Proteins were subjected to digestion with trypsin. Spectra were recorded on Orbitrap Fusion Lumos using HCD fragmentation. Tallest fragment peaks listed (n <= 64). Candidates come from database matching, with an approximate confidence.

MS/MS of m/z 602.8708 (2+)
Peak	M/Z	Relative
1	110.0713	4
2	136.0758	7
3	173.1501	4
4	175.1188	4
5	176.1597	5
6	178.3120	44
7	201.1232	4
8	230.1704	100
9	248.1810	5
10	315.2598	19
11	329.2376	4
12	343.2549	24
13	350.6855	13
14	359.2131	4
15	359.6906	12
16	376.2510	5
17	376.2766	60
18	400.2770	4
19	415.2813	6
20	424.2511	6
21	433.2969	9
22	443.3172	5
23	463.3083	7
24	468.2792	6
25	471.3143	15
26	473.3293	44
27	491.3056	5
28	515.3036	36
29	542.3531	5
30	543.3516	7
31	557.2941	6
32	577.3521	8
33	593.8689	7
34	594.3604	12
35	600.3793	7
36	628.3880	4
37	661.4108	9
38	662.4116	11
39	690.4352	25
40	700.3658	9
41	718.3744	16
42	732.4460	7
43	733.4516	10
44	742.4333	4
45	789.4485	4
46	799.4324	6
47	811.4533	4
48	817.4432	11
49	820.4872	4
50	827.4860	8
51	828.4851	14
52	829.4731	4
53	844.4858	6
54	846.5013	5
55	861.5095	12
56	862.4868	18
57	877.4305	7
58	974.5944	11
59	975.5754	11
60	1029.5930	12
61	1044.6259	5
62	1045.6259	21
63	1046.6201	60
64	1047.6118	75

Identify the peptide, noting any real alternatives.
(tmt)-LGDINSK(tmt) [very strong]

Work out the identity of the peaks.
230.17 is tag ion | 376.28 is y1 | 515.30 is b3 | 690.44 is y4 | 343.25 is b1 | 315.26 is a1 | 862.49 is y6 | 594.36 is prec-NH3 2+ | 577.35 is y3 | 593.87 is prec-H2O 2+ | 463.31 is y2 | 628.39 is b4 | 811.45 is b6-H2O | 400.28 is b2 | 742.43 is b5
Looks chimeric with: (tmt)-LQAGIDK(tmt), 2+, precursor 601.88. Ions: 471.31 is b2 | 491.31 is y2 | 542.35 is b3 | 661.41 is y4 | 732.45 is y5 | 827.49 is b6